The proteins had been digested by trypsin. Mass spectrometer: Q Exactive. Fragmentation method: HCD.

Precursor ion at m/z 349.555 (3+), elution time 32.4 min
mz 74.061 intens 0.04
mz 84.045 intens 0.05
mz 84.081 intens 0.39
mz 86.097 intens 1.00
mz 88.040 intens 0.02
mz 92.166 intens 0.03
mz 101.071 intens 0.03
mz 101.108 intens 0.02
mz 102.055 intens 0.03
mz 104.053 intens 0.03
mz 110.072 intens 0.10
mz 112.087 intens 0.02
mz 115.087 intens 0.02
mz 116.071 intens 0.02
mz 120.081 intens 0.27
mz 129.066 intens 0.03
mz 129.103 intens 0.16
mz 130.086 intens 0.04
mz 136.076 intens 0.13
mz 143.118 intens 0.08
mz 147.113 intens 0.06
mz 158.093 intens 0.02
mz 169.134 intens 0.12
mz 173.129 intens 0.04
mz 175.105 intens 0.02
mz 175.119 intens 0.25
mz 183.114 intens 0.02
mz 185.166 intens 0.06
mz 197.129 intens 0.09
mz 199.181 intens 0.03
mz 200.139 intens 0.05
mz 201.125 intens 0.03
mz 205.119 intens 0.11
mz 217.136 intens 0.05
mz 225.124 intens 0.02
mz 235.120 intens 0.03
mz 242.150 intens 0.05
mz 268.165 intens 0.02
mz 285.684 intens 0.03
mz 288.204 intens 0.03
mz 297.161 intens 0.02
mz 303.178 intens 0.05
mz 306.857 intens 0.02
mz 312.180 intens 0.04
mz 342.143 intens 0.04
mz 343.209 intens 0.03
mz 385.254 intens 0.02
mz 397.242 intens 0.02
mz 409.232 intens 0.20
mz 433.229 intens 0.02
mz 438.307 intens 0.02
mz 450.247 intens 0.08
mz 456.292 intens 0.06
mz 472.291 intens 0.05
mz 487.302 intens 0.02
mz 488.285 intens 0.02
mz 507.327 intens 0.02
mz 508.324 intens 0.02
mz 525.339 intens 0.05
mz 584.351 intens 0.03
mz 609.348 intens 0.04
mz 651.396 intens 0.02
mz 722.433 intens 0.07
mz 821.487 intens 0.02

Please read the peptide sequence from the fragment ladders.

For precursor m/z 349.555 and charge 3+: neutral mass 1045.643 Da.

y ions, from the C-terminus, starting at water plus a proton (19.018):
y1 175.119: +156.101 = R
y2 312.180: +137.061 = H
y3 409.232: +97.052 = P
y5 609.348: +200.116 = a gap that fits L/I + S, or T + V (order open)
y6 722.433: +113.085 = L/I
Beyond the last y ion, up to the whole peptide (MH+): 324.22 = a gap (residues unknown)

For the b series, read from the N-terminus and start from a proton (1.007):
b ion 438.307: +437.300 = a gap (residues unknown)
b ion 525.339: +87.032 = S

Across the two ladders, b 525.339 to the complement of y 409.232: 113.09 = L/I

These steps get as far as [324.22 Da]LSLPHR, leaving the gaps open. I and L are not distinguished.

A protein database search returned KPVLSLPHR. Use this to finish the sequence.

KPV weighs 324.216, for the gap of 324.22.
The whole peptide comes to 1045.640 Da, against 1045.643 measured.

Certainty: almost certain, 99%
Fragment annotation: imm K-NH3 (84.081), imm L/I (86.097), a1 (101.108), imm H (110.072), imm R-NH3 (112.087), y1-NH3 (158.093), internal PV-CO (169.134), internal LS-CO (173.129), y1 (175.119), internal LS-H2O (183.114), internal PV (197.129), internal LS (201.125), y3(2+) (205.119), internal PH (235.120), y8(3+) (306.857), y2 (312.180), internal PVLS (397.242), y3 (409.232), b4 (438.307), b5-H2O (507.327), b5 (525.339), y5 (609.348), y6 (722.433)